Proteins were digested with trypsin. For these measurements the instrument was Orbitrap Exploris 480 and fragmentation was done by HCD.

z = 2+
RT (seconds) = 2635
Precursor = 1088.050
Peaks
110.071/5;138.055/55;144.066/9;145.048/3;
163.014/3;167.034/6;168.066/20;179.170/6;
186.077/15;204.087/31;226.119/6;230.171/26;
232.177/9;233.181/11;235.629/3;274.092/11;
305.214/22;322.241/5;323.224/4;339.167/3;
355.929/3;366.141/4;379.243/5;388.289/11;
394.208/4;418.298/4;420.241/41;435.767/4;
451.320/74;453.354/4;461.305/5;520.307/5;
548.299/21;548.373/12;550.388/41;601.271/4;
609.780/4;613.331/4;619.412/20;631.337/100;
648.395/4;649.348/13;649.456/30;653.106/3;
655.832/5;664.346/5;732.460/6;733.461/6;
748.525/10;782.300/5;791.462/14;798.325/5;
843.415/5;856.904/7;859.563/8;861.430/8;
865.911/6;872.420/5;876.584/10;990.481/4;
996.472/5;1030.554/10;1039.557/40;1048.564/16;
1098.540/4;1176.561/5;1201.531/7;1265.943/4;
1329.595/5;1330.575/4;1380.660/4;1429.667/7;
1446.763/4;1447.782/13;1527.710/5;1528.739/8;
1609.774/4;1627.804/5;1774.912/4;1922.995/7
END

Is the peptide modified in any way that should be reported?
Yes. The peptide carries the following: a TMTpro tag on the N-terminus, phosphorylation on T3 and a TMTpro tag on K13.

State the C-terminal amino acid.
That is lysine (K).

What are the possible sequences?
[TMTpro]-DQT[Phospho]PDENDQVVVK[TMTpro] - 0.99

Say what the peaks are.
| m/z | ion |
|---|---|
| 631.337 | b3-H3PO4 |
| 451.320 | y1 |
| 420.241 | b1 |
| 550.388 | y2 |
| 649.456 | y3 |
| 305.214 | whole tag |
| 548.299 | b2 |
| 748.525 | y4 |
| 876.584 | y5 |
| 859.563 | y5-NH3 |
| 1201.531 | b8-H3PO4 |
| 520.307 | a2 |
| 1329.595 | b9-H3PO4 |
| 1527.710 | b11-H3PO4 |
| 843.415 | b5-H3PO4 |
| 1446.763 | y10 |
| 1609.774 | y11-H2O |

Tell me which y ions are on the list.
y1, y2, y3, y4, y5 and y10.

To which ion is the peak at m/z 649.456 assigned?
You are looking at y3 at m/z 649.456, which corresponds to the last 3 residues (VVK), charge 1+.

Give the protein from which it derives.
Insulin-like growth factor 2 mRNA-binding protein 3 (IGF2BP3, O00425), residues 526 to 538.